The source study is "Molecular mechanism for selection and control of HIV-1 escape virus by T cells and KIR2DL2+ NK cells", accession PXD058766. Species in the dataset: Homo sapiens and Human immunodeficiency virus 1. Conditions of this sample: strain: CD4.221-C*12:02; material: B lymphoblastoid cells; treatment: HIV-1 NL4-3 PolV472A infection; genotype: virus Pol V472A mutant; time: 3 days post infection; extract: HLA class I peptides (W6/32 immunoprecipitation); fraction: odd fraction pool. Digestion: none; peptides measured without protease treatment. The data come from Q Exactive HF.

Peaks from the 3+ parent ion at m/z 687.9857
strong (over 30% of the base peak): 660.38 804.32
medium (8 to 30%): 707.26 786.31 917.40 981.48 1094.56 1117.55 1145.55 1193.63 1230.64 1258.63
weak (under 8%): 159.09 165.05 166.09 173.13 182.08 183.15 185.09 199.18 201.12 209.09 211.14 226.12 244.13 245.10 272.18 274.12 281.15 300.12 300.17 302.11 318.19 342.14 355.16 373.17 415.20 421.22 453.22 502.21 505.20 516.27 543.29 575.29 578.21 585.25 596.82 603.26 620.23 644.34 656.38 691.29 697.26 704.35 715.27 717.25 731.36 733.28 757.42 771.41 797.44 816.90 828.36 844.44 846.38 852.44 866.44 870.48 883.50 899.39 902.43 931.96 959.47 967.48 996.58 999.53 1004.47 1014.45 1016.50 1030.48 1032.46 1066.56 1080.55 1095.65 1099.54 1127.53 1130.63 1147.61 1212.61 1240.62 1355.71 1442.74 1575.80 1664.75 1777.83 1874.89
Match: DKEETKDWILPSDYDHA
Match probability: 0.99
Share of listed intensity explained: 56%
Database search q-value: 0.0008
Order taken from the database: D1-K2, D15-A17
Interpreted peaks: y3 (342.14) | y4 (505.20) | y5 (620.23) | y6 (707.26) | y7 (804.32) | y8 (917.40) | y9 (1030.48) | b2 (244.13) | b3 (373.17) | b4 (502.21) | b5 (603.26) | b6 (731.36) | b7 (846.38) | b8 (1032.46) | b9 (1145.55) | b10 (1258.63) | y7-H2O (786.31) | y8-H2O (899.39) | b2-H2O (226.12) | b3-H2O (355.16) | b5-H2O (585.25) | b8-H2O (1014.45) | b9-H2O (1127.53) | b10-H2O (1240.62) | a8 (1004.47) | a9 (1117.55) | a10 (1230.64) | int LP-CO (183.15) | int PS (185.09) | int LP (211.14) | int WI-CO (272.18) | int DW-CO (274.12) | int PSD (300.12) | int WI (300.17) | int DW (302.11) | int DWI (415.20) | int KDWI (543.29) | int PSDYD (578.21) | int PSDYDH (715.27) | Imm-W (159.09)